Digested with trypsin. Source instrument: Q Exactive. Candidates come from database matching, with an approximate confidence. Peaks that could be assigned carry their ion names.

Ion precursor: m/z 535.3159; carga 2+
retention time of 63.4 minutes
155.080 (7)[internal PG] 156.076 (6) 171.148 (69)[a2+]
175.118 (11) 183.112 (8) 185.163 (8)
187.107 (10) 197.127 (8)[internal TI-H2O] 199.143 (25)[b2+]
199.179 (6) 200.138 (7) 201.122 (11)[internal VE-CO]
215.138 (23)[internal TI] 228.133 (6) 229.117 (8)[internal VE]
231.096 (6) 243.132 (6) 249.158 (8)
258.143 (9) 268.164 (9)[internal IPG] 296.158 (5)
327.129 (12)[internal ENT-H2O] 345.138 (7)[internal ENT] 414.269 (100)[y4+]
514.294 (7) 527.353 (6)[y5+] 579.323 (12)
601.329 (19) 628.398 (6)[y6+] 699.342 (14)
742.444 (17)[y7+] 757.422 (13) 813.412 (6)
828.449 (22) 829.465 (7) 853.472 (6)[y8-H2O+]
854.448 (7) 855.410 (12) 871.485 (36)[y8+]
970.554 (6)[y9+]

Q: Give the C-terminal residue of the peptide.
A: K, that is, lysine.

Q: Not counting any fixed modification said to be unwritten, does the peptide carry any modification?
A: None.

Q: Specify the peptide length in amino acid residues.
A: It has 10 residues.

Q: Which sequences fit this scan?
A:
#1 VVENTIPGIK [99%]

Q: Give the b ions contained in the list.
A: b2.